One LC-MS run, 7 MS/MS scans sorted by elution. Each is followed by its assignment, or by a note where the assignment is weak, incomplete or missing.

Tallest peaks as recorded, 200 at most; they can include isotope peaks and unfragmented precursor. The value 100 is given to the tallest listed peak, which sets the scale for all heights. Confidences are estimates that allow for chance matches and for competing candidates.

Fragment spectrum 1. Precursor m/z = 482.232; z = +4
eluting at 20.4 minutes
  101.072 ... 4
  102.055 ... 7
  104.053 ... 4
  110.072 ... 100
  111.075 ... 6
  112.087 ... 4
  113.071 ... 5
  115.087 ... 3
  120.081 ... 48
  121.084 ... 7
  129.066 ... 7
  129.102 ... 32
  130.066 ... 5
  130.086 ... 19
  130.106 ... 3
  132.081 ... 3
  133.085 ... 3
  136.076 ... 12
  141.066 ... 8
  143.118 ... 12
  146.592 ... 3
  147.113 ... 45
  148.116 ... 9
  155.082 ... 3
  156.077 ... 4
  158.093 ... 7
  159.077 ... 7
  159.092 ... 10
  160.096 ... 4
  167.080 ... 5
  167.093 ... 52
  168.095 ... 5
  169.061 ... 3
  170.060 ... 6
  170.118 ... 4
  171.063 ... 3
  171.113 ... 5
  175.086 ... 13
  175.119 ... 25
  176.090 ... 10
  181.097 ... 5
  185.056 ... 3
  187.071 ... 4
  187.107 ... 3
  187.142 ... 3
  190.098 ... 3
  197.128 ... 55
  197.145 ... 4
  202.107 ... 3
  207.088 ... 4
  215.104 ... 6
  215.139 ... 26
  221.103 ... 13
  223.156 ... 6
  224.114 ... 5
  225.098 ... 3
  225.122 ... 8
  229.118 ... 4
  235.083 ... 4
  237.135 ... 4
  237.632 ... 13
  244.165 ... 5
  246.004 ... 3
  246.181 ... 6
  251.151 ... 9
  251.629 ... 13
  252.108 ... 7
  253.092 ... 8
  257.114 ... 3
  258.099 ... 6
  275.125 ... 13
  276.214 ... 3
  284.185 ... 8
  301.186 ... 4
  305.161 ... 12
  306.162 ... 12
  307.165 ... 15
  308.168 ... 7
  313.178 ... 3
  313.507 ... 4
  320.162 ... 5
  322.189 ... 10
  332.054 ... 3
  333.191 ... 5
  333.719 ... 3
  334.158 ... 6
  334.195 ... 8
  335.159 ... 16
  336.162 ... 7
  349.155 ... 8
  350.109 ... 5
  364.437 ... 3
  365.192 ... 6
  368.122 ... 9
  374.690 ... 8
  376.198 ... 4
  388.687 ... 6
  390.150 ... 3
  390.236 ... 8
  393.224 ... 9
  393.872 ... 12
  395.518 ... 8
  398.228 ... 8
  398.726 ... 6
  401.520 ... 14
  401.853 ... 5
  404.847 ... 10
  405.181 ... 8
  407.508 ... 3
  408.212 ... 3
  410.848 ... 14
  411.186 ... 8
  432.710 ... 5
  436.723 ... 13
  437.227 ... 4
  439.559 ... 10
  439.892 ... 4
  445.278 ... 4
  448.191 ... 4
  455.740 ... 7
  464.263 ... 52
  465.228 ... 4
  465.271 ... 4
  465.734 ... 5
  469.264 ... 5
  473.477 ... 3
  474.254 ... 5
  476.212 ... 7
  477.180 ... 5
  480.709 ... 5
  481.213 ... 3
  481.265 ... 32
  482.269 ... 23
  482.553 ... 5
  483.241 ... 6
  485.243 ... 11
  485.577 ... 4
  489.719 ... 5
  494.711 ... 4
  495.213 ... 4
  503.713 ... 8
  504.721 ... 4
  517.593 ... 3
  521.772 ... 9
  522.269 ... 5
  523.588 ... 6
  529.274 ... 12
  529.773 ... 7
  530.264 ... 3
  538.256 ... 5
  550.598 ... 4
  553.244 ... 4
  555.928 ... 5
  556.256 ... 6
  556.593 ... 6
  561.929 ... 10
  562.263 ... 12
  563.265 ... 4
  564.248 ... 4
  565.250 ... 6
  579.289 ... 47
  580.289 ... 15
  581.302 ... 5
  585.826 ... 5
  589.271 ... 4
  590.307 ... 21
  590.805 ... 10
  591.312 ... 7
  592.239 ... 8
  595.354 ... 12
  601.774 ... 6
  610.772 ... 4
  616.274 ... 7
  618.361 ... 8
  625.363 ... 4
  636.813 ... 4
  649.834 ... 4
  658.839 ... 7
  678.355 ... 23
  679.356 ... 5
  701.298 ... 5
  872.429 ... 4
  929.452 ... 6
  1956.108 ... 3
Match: ELDDHHHLGH[+57.0215]VDAAFR (about even); ELDDHHH[+57.0215]LGHVDAAFR (less likely)
Peaks accounted for, assuming the first:
102.055 a(1)
110.072 Imm-H
111.075 Imm-H iso1
112.087 Imm-R-NH3
120.081 Imm-F
121.084 Imm-F iso1
143.118 int(LG-CO)
158.093 y(1)-NH3
159.077 int(DA-CO)
171.113 int(LG)
175.119 y(1)
187.071 int(DA)
187.107 int(VD-CO)
215.104 int(VD)
215.139 a(2)
223.156 int(HL-CO)
224.114 int(GH[+57.0215]-CO)
225.098 int(DH-CO)
225.122 b(2)-H2O
229.118 int(LD)
251.151 int(HL)
252.108 int(GH[+57.0215])
253.092 int(DH)
275.125 int(HH)
305.161 y(2)-NH3
322.189 y(2)
365.192 int(LGH[+57.0215])
368.122 int(DDH)
376.198 y(3)-NH3
390.150 int(DHH)
393.224 y(3)
393.872 y(10)^3
436.723 y(7)^2
437.227 y(7)^2 iso1
439.559 y(11)^3
439.892 y(11)^3 iso1
464.263 y(4)
465.228 y(8)^2
465.734 y(8)^2 iso1
485.243 y(12)^3
485.577 y(12)^3 iso1
521.772 y(9)^2
522.269 y(9)^2 iso1
523.588 y(13)^3
561.929 y(14)^3
562.263 y(5)-NH3
563.265 y(5)-NH3 iso1
579.289 y(5)
580.289 y(5) iso1
581.302 y(10)-H2O^2
590.307 y(10)^2
590.805 y(10)^2 iso1
591.312 y(10)^2 iso2
592.239 b(5)-H2O
649.834 y(11)-H2O^2
658.839 y(11)^2
678.355 y(6)
679.356 y(6) iso1
872.429 y(7)
929.452 y(8)

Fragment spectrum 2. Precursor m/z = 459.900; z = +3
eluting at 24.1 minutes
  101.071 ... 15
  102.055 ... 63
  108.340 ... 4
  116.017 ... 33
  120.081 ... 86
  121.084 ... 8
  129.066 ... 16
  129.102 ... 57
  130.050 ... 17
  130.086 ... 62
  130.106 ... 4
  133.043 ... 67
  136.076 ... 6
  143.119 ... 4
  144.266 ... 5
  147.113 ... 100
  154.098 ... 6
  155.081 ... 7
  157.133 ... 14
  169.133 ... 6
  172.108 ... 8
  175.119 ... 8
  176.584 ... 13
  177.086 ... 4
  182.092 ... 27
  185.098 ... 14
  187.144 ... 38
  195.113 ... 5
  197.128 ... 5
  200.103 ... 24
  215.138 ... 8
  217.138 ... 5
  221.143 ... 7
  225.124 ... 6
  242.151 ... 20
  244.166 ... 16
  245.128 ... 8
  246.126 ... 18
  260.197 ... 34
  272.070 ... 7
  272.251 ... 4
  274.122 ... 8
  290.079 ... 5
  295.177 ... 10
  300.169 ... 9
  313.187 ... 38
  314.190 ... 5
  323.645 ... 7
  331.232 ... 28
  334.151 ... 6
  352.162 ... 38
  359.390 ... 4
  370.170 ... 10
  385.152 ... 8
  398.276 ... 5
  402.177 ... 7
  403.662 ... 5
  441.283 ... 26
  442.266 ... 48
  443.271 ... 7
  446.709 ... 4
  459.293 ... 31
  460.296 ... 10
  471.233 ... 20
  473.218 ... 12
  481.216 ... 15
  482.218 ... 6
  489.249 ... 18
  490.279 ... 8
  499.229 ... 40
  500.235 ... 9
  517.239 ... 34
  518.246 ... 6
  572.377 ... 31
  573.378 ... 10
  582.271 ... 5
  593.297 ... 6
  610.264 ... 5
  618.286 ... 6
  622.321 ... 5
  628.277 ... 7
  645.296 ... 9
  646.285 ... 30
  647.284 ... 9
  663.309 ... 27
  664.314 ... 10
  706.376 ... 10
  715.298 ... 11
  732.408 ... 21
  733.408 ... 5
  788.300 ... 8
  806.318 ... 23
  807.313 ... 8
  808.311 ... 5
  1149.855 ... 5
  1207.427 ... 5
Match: KD[-18.0106]GSFEC[+57.0215]IQAIK (about even); KDGS[-18.0106]FEC[+57.0215]IQAIK (less likely)
Peaks accounted for, assuming the first:
101.071 Imm-Q
102.055 Imm-E
120.081 Imm-F
121.084 Imm-F iso1
129.102 y(1)-H2O
130.086 y(1)-NH3
130.106 y(1)-H2O iso1
133.043 Imm-C(cam)
147.113 y(1)
172.108 int(QA-CO)
176.584 b(4)-H2O^2
177.086 b(4)-H2O^2 iso1
200.103 int(QA)
242.151 int(IQ)
246.126 int(C[+57.0215]I-CO)
260.197 y(2)
272.070 int(EC[+57.0215]-H2O)
274.122 int(C[+57.0215]I)
290.079 int(EC[+57.0215])
313.187 int(IQA)
314.190 int(IQA) iso1
323.645 b(6)^2
331.232 y(3)
352.162 b(4)-H2O
370.170 b(4)
403.662 b(7)^2
441.283 y(4)-H2O
442.266 y(4)-NH3
443.271 y(4)-NH3 iso1
473.218 int(C[+57.0215]IQA)
489.249 a(5)
499.229 b(5)-H2O
500.235 b(5)-H2O iso1
517.239 b(5)
518.246 b(5) iso1
572.377 y(5)
573.378 y(5) iso1
618.286 a(6)
628.277 b(6)-H2O
646.285 b(6)
647.284 b(6) iso1
732.408 y(6)
733.408 y(6) iso1
788.300 b(7)-H2O
806.318 b(7)

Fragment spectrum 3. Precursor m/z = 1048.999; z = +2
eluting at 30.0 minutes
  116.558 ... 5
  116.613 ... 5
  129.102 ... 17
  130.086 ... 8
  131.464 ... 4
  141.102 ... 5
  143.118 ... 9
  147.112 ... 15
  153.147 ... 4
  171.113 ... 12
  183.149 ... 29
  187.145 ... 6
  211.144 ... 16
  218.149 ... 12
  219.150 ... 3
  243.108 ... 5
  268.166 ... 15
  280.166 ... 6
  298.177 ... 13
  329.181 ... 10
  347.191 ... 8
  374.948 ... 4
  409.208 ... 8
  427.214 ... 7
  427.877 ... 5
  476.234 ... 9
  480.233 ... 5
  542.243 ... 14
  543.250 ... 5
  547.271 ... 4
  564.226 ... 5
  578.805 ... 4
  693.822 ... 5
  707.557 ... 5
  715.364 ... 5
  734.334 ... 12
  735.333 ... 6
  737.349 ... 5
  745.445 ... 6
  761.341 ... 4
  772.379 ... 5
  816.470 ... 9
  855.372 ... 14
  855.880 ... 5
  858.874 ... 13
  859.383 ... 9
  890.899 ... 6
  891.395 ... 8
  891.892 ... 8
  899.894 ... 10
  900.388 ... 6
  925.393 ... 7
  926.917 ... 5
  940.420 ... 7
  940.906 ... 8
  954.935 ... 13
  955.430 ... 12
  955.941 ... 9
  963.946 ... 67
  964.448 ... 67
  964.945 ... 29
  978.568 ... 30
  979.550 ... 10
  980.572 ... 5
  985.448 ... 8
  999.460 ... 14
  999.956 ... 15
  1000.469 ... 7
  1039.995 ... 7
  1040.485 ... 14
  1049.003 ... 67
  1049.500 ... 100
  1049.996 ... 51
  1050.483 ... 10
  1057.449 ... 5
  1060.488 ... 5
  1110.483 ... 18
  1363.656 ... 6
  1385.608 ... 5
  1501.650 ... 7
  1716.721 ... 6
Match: VAPLSEDFKGQMGPAAEEAK with a sodium ion in place of a proton (+21.982 Da); the site is not settled (highly likely)
Peaks accounted for:
129.102 y(1)-H2O
130.086 y(1)-NH3
143.118 a(2)
147.112 y(1)
171.113 b(2)
183.149 int(PL-CO)
211.144 int(PL)
218.149 y(2)
268.166 b(3)
280.166 int(PLS-H2O)
298.177 int(PLS)
329.181 y(3)-H2O
347.191 y(3)
476.234 y(4)
547.271 y(5)
564.226 int(PLSE[+21.9819]D)
715.364 y(7)
734.334 b(7)
735.333 b(7) iso1
772.379 y(8)
858.874 y(16)^2
859.383 y(16)^2 iso1
940.420 b(18)^2
954.935 y(18)-H2O^2
955.430 y(18)-H2O^2 iso1
963.946 y(18)^2
964.448 y(18)^2 iso1
964.945 y(18)^2 iso2
999.460 y(19)^2
999.956 y(19)^2 iso1
1039.995 parent-H2O^2
1040.485 parent-NH3^2
1049.003 parent^2
1049.500 parent^2 iso1
1049.996 parent^2 iso2
1363.656 y(13)
1716.721 y(16)

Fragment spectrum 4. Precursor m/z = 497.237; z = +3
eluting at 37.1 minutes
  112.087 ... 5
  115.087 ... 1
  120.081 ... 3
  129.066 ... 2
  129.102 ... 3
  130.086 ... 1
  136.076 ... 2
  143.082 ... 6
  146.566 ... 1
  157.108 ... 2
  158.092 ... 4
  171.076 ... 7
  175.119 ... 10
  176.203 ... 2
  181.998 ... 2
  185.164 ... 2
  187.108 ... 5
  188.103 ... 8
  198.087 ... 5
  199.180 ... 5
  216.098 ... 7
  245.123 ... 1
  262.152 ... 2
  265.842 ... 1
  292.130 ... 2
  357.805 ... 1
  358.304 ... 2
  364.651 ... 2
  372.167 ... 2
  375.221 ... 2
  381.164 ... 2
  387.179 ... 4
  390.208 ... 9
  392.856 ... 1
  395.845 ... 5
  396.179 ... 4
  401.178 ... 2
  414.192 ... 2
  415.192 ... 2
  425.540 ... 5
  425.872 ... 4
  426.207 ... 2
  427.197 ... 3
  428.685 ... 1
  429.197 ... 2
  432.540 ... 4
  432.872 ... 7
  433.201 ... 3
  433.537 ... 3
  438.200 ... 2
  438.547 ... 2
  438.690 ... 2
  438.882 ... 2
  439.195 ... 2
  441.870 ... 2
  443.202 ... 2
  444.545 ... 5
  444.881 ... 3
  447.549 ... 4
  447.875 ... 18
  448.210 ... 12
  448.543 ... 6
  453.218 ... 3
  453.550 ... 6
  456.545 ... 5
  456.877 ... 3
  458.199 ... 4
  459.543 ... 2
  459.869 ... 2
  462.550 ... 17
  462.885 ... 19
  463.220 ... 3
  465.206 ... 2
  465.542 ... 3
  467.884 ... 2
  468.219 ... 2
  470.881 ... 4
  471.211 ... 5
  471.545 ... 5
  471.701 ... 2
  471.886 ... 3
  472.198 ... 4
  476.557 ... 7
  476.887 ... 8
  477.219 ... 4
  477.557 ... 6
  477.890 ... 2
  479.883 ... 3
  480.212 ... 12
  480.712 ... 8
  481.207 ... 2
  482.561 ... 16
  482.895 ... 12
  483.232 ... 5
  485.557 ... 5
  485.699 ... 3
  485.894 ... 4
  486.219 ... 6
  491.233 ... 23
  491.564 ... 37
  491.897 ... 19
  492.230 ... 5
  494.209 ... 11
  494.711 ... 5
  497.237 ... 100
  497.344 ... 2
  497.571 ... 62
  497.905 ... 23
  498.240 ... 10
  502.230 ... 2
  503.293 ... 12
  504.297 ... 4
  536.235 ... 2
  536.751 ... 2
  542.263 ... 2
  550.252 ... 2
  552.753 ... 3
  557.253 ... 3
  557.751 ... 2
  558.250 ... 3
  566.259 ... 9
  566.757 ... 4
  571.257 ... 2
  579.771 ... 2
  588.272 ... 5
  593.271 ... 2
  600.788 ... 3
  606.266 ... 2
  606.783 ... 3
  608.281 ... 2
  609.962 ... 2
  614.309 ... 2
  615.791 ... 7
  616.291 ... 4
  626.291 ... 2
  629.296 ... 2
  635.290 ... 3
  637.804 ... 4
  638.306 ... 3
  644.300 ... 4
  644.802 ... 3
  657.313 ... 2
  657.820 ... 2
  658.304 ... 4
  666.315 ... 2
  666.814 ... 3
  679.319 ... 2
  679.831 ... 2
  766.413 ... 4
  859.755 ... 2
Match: NTVATYLGEIQSR + a calcium ion in place of two protons (+37.947 Da) (site open) (highly likely)
Source protein: Apolipoprotein Eb (apoeb, A0A1S3N6Y0)
Organism: Salmo salar
Peaks accounted for:
112.087 Imm-R-NH3
136.076 Imm-Y
157.108 y(1)-H2O
158.092 y(1)-NH3
175.119 y(1)
188.103 a(2)
198.087 b(2)-H2O
216.098 b(2)
245.123 y(2)-NH3
262.152 y(2)
390.208 y(3)
425.540 y(11)^3
425.872 y(11)^3 iso1
426.207 y(11)^3 iso2
491.233 parent-H2O^3
491.564 parent-NH3^3
491.897 parent-NH3^3 iso1
492.230 parent-NH3^3 iso2
497.237 parent^3
497.571 parent^3 iso1
497.905 parent^3 iso2
498.240 parent^3 iso3
502.230 y(8)^2
503.293 y(4)
504.297 y(4) iso1
552.753 y(9)^2
588.272 y(10)^2
629.296 y(11)-NH3^2
637.804 y(11)^2
638.306 y(11)^2 iso1
679.319 y(12)-H2O^2

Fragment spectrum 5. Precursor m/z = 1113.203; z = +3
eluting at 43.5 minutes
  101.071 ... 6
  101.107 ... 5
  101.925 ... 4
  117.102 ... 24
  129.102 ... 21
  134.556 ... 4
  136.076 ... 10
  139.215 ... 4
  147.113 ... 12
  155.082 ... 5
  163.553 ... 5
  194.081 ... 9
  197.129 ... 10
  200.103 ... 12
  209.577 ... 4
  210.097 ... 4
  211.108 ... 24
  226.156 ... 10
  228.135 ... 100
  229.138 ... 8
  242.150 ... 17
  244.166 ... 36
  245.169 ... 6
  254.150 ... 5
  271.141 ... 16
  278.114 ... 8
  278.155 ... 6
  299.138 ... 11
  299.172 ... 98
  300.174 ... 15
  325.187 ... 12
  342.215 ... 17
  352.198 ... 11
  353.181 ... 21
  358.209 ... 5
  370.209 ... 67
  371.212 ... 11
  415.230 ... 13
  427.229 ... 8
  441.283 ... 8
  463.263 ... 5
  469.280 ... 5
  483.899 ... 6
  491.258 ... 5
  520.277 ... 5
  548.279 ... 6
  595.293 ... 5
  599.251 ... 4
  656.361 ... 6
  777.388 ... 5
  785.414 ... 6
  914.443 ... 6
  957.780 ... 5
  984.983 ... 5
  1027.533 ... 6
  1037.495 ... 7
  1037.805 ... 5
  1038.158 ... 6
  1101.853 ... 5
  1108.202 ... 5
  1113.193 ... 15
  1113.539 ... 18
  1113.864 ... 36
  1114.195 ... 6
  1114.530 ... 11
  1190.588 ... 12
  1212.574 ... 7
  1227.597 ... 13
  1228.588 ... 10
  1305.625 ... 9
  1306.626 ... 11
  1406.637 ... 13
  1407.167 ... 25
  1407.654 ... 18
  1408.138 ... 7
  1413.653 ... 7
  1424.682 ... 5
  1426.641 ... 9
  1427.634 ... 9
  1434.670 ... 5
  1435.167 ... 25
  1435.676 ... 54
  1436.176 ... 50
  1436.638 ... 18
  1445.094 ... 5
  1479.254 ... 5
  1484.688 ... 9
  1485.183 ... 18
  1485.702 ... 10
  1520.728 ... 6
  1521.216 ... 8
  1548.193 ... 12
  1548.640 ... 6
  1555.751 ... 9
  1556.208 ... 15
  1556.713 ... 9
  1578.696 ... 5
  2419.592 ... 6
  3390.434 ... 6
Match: VQAAVGPMTESLGEGQGQAAKDYIEELQGNPK with a sodium ion in place of a proton (+21.982 Da); the site is not settled (about even)
Peaks accounted for:
101.071 Imm-Q
101.107 Imm-K
129.102 y(1)-H2O
136.076 Imm-Y
147.113 y(1)
155.082 int(GP)
200.103 int(QA)
211.108 b(2)-NH3
226.156 y(2)-H2O
228.135 b(2)
229.138 b(2) iso1
242.150 int(LQ)
244.166 y(2)
245.169 y(2) iso1
254.150 int(VGP)
271.141 int(QAA)
299.172 b(3)
300.174 b(3) iso1
325.187 int(AVGP)
342.215 a(4)
352.198 b(4)-H2O
353.181 b(4)-NH3
358.209 y(3)
370.209 b(4)
371.212 b(4) iso1
415.230 y(4)
441.283 a(5)
469.280 b(5)
520.277 int(KDYI)
656.361 y(6)
785.414 y(7)
914.443 y(8)
1027.533 y(9)
1037.495 y(30)^3
1190.588 y(10)
1212.574 b(24)^2
1305.625 y(11)
1306.626 y(11) iso1
1406.637 y(26)^2
1426.641 y(27)-NH3^2
1435.167 y(27)^2
1435.676 y(27)^2 iso1
1436.176 y(27)^2 iso2
1484.688 y(28)^2
1485.183 y(28)^2 iso1
1555.751 y(30)^2

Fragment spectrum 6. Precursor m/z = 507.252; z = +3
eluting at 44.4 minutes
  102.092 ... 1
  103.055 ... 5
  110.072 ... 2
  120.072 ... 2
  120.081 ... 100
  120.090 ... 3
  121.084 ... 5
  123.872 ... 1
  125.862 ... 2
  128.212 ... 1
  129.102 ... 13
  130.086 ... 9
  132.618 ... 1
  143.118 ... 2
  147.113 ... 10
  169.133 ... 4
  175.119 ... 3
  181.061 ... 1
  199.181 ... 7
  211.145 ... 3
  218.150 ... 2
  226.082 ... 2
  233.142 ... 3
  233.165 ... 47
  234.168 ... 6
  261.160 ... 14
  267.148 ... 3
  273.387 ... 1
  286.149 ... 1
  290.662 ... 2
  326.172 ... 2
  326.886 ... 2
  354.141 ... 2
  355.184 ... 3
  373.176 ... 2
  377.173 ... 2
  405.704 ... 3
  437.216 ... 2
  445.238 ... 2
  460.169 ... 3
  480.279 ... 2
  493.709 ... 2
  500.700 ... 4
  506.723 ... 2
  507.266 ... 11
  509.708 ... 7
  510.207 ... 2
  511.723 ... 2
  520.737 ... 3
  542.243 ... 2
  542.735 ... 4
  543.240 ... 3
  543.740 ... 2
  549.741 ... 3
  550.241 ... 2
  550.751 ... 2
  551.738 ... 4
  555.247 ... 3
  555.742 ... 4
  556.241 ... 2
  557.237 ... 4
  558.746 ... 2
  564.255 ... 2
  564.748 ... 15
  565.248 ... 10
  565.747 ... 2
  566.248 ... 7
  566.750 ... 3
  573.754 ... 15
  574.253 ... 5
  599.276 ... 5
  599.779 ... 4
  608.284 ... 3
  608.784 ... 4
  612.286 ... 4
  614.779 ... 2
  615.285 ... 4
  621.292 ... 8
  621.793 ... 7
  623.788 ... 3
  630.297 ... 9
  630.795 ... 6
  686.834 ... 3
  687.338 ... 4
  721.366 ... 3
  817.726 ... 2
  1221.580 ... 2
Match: FIIPVETSDSFVK and a potassium ion in place of a proton (+37.956 Da), position not fixed by the fragments (about even)
Peaks accounted for:
120.081 Imm-F
121.084 Imm-F iso1
129.102 y(1)-H2O
130.086 y(1)-NH3
147.113 y(1)
211.145 int(IP)
233.165 a(2)
234.168 a(2) iso1
261.160 b(2)
480.279 y(4)
564.748 y(10)-H2O^2
565.248 y(10)-H2O^2 iso1
565.747 y(10)-H2O^2 iso2
573.754 y(10)^2
574.253 y(10)^2 iso1
621.292 y(11)-H2O^2
621.793 y(11)-H2O^2 iso1
630.297 y(11)^2
630.795 y(11)^2 iso1
686.834 y(12)^2
687.338 y(12)^2 iso1

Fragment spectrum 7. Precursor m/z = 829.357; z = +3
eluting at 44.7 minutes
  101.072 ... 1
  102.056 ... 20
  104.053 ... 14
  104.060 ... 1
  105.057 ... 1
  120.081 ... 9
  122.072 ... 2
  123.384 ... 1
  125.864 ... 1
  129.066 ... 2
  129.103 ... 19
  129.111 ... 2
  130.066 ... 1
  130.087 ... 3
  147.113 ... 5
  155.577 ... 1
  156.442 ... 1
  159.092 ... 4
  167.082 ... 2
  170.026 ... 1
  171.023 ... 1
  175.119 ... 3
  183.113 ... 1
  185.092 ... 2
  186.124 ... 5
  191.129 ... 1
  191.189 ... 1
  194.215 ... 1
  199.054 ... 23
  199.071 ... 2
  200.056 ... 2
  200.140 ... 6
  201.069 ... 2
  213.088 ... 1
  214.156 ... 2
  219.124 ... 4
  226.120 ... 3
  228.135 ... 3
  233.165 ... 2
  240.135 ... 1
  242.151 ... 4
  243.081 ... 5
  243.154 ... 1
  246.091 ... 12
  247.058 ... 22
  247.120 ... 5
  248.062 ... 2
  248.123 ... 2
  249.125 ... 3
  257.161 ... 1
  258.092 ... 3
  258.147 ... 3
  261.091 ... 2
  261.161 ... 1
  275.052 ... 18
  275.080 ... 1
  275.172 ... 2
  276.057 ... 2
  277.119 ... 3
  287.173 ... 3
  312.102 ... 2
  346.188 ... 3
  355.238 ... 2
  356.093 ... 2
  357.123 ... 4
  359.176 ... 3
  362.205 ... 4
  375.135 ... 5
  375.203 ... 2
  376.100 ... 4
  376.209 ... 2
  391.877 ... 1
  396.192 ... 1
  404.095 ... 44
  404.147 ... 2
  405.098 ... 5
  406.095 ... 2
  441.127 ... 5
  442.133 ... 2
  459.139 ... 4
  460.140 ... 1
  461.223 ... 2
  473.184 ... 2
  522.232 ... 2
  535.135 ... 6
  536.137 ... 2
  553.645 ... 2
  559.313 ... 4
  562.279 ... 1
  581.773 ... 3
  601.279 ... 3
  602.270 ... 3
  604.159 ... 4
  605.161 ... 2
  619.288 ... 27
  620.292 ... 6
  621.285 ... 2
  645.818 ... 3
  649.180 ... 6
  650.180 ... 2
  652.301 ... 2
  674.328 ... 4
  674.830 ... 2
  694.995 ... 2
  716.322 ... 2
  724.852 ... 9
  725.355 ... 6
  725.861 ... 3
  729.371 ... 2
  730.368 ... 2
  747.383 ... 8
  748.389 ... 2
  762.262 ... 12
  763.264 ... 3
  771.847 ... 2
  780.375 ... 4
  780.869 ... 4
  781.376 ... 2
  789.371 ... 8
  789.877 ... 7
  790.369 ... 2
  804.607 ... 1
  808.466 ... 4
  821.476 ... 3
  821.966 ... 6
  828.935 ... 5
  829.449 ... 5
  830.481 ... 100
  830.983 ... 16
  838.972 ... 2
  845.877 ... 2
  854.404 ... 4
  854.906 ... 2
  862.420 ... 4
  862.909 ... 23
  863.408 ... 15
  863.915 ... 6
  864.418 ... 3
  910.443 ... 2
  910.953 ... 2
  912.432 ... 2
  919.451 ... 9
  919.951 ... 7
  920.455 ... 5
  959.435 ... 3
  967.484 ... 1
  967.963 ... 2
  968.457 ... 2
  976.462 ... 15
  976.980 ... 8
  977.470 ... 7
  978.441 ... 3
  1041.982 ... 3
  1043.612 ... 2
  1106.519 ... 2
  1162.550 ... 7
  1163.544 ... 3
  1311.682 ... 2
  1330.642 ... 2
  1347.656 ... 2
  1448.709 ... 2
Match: C[+39.9949]MEMNLFETGKWNDKPC[+57.0215]SQK (more likely than not)
Peaks accounted for:
101.072 Imm-Q
102.056 Imm-E
104.053 Imm-M
105.057 Imm-M iso1
120.081 Imm-F
129.103 y(1)-H2O
130.087 y(1)-NH3
147.113 y(1)
159.092 Imm-W
186.124 int(GK)
200.140 int(NL-CO)
228.135 int(NL)
233.165 int(LF-CO)
243.081 int(ME-H2O)
246.091 int(MN)
247.058 a(2)
248.062 a(2) iso1
249.125 int(FE-CO)
257.161 y(2)-H2O
258.092 int(PC[+57.0215])
258.147 y(2)-NH3
261.091 int(ME)
261.161 int(LF)
275.052 b(2)
275.172 y(2)
276.057 b(2) iso1
277.119 int(FE)
287.173 int(TGK)
357.123 int(EMN-H2O)
359.176 int(MNL)
362.205 y(3)
375.135 int(EMN)
375.203 int(NLF)
376.100 a(3)
404.095 b(3)
405.098 b(3) iso1
473.184 int(PC[+57.0215]SQ)
522.232 y(4)
535.135 b(4)
536.137 b(4) iso1
581.773 y(9)^2
601.279 y(5)-H2O
619.288 y(5)
620.292 y(5) iso1
645.818 y(10)^2
649.180 b(5)
650.180 b(5) iso1
674.328 y(11)^2
674.830 y(11)^2 iso1
694.995 y(17)^3
724.852 y(12)^2
725.355 y(12)^2 iso1
725.861 y(12)^2 iso2
729.371 y(6)-H2O
747.383 y(6)
748.389 y(6) iso1
762.262 b(6)
763.264 b(6) iso1
780.375 y(13)-H2O^2
789.371 y(13)^2
789.877 y(13)^2 iso1
854.404 y(14)-NH3^2
854.906 y(14)-NH3^2 iso1
862.420 y(7)
862.909 y(14)^2
863.408 y(14)^2 iso1
863.915 y(14)^2 iso2
864.418 y(14)^2 iso3
910.443 y(15)-H2O^2
910.953 y(15)-H2O^2 iso1
919.451 y(15)^2
919.951 y(15)^2 iso1
920.455 y(15)^2 iso2
959.435 y(8)-NH3
967.963 y(16)-NH3^2
968.457 y(16)-NH3^2 iso1
976.462 y(8)
977.470 y(8) iso1
1041.982 y(17)^2
1106.519 y(18)^2
1347.656 y(11)
1448.709 y(12)

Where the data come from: The biological material was derived from Salmo salar. The sample: material: blood serum. Digested with trypsin. Spectra were recorded on Q Exactive using HCD fragmentation.